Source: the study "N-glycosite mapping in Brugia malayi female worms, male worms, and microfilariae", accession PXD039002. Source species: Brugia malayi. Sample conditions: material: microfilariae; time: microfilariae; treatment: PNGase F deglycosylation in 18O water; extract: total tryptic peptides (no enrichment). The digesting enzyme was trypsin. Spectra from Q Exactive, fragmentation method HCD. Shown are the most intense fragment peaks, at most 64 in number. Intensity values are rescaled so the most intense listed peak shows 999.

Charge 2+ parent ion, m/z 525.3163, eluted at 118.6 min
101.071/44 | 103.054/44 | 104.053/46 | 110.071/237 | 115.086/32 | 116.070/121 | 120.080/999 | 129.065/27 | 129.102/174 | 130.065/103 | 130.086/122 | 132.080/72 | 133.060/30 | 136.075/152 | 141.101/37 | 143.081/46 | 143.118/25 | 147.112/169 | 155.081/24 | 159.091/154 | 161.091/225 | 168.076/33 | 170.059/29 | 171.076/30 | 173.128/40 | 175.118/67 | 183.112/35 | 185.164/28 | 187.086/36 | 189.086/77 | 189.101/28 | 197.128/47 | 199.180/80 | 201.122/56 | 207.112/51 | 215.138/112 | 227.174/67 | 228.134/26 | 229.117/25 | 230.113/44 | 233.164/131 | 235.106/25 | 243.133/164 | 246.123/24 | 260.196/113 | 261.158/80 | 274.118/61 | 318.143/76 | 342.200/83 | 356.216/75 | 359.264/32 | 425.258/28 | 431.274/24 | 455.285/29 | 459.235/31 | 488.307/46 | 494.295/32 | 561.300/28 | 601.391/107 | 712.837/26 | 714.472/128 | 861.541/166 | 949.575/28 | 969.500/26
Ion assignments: [(147.112, "y_1 +K"), (260.196, "y_2 +L"), (488.307, "y_4 +DI"), (601.391, "y_5 +L"), (861.541, "y_7 +IF"), (431.274, "y_7^2+"), (189.086, "b_2 +TS"), (129.102, "y_1-H2O"), (130.086, "y_1-NH3"), (171.076, "b_2-H2O"), (161.091, "a_2"), (342.200, "int. LDI"), (455.285, "int. LDIL"), (120.080, "imm. F")]
Putative IDs:
1) TSIFLDILK (0.55)
2) TSFILDILK (0.40)
These differ by one swap of neighbours.